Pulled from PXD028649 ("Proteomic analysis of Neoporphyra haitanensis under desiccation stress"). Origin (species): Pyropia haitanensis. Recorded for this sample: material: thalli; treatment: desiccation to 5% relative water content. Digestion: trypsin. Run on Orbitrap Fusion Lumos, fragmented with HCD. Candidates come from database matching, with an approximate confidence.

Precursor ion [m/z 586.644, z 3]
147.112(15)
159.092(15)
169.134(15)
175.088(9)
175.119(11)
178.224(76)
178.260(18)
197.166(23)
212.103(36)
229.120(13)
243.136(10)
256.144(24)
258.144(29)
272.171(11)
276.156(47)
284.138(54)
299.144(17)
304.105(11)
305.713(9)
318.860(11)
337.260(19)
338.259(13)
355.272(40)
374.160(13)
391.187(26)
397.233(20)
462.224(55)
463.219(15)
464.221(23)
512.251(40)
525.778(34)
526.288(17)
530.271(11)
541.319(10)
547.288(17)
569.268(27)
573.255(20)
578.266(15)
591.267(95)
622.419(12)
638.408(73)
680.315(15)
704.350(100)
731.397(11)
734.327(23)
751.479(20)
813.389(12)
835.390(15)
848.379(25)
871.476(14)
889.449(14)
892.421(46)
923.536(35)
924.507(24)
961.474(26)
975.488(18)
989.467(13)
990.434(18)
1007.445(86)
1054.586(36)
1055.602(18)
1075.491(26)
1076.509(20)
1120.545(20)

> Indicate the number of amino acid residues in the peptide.
It has 15 residues.

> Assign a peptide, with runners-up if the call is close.
KLLPWLDGMLEADEK (confident, 99%)

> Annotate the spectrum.
147.11 = y1, 159.09 = immonium W, 169.13 = b3-H2O++, 229.12 = LD internal, 243.14 = LE internal, 258.14 = y2-H2O, 276.16 = y2, 337.26 = b3-H2O, 355.27 = b3, 374.16 = y3-NH3, 391.19 = y3, 462.22 = y4, 512.25 = PWLD internal, 573.26 = y5-H2O, 591.27 = y5, 638.41 = b5, 704.35 = y6, 751.48 = b6, 835.39 = y7, 892.42 = y8, 923.54 = b8, 990.43 = y9-NH3, 1007.45 = y9, 1054.59 = b9, 1120.55 = y10